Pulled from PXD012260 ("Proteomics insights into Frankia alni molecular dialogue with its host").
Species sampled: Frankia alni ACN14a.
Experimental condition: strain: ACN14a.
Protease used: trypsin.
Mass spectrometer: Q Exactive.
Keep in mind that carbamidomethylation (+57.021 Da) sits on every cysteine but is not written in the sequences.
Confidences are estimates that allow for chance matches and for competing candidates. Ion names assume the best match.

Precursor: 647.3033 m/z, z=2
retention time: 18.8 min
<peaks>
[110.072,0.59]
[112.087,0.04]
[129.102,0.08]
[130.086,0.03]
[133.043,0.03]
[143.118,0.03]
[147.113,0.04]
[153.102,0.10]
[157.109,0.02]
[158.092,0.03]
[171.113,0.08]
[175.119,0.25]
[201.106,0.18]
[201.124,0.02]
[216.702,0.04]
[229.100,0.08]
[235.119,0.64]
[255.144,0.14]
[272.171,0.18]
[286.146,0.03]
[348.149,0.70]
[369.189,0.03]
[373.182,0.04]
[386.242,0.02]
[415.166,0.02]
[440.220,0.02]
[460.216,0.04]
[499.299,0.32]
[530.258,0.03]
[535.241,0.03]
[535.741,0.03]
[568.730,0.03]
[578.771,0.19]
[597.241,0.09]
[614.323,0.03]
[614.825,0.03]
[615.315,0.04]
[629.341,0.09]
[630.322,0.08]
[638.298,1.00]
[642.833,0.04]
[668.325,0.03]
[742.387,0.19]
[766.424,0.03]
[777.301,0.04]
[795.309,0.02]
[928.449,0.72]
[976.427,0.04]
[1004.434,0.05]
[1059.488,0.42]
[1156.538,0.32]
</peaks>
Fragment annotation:
175.119 y1+ +R
272.171 y2+ +P
499.299 y4+ +LN
614.323 y5+ +D
742.387 y7+ +GA
928.449 y9+ +GE
1059.488 y10+ +M
1156.538 y11+ +P
578.771 y11++
235.119 b2+ +HP
795.309 b8+
157.109 y1-H2O+
158.092 y1-NH3+
255.144 y2-NH3+
369.189 y3-NH3+
348.149 b3-H2O+
777.301 b8-H2O+
1004.434 b10-H2O+
638.298 parent-H2O++
201.106 PM-CO internal
229.100 PM internal
415.166 PMGE internal
110.072 H immonium
112.087 R-NH3 immonium
Sequences that fit:
* HPMGEGADLNPR (confidence 99%)
Modifications: none
Molecular formula: C53H84N18O18S
Theoretical neutral mass: 1292.5932 Da
Share of listed intensity explained: 84%
Bond coverage: 8 of 11
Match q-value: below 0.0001
Source protein: Beta-ketoadipyl CoA thiolase with thiolase-like domain (FRAAL2097, Q0RNY9)
Residues: 120-131
Species: Frankia alni